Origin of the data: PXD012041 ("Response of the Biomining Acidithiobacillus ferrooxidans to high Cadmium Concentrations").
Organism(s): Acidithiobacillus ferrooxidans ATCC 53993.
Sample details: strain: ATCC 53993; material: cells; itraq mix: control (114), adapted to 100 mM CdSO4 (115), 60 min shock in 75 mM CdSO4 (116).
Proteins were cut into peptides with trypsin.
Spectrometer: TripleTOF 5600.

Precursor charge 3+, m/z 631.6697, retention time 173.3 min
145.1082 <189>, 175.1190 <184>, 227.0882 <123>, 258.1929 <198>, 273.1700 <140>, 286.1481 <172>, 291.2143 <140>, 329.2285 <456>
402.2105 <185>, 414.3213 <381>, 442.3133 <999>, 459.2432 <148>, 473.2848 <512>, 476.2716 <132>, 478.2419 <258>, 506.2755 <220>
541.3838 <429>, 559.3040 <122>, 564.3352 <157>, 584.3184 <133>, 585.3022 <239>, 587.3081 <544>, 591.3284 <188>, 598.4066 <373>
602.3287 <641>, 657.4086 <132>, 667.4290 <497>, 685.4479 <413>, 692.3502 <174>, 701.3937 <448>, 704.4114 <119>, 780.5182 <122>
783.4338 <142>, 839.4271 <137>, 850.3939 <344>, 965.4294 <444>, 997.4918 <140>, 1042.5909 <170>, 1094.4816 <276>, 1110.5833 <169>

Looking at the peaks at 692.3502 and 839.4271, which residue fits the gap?
The match is phenylalanine (F): gap 147.0769, residue mass 147.0684.

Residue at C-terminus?
Arginine, i.e. R.

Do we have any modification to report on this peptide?
Yes, this peptide carries an iTRAQ 4-plex tag on the N-terminus.

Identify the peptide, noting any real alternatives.
(+144.10)-QWQPVLSAFWSPFR 99%

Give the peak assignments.
175.1190 -> y1, 506.2755 -> y4, 692.3502 -> y5, 839.4271 -> y6, 997.4918 -> y8, 1110.5833 -> y9, 273.1700 -> b1, 459.2432 -> b2, 587.3081 -> b3, 783.4338 -> b5, 402.2105 -> y3-NH3, 559.3040 -> a3

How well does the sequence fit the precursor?
The expected m/z is 631.6691, making the error +0.9 ppm.

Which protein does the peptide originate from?
DNA topoisomerase 1 (topA, B7J3B6), residues 555 to 568.

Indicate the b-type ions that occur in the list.
b1, b2, b3 and b5.

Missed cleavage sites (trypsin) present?
Missed sites: 0.